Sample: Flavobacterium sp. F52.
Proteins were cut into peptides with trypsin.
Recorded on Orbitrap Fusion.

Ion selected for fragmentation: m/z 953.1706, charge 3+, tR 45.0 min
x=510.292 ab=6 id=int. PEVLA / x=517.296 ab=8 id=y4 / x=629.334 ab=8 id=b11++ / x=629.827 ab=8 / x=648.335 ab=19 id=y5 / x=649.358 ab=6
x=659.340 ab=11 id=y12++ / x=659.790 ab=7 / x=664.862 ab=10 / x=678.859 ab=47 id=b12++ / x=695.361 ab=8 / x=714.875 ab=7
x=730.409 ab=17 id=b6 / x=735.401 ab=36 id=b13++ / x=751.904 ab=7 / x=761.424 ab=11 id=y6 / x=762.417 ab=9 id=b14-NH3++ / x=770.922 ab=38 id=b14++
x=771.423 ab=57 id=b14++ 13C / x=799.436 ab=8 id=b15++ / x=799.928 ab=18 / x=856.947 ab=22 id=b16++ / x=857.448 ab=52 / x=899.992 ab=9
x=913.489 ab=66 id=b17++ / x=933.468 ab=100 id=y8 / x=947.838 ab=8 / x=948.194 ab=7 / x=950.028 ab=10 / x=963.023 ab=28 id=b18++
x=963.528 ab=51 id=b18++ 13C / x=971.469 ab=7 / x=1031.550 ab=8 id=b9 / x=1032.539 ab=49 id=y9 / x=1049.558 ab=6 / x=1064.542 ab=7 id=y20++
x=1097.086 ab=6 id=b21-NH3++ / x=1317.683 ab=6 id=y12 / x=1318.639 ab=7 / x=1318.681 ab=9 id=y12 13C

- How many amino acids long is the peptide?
  Residue count: 26.

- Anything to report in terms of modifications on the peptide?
  Nope.

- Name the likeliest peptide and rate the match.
  KPIYDIPGFPEVLAGDLVDGLMEQIK
Reliability: secure

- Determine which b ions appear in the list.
  b6, b9, b11, b12, b13, b14, b15, b16, b17 and b18.

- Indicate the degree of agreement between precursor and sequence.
  The calculated m/z equals 953.1734; accordingly, the error equals -2.9 ppm.

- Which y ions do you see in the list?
  y4, y5, y6, y8, y9, y12 and y20.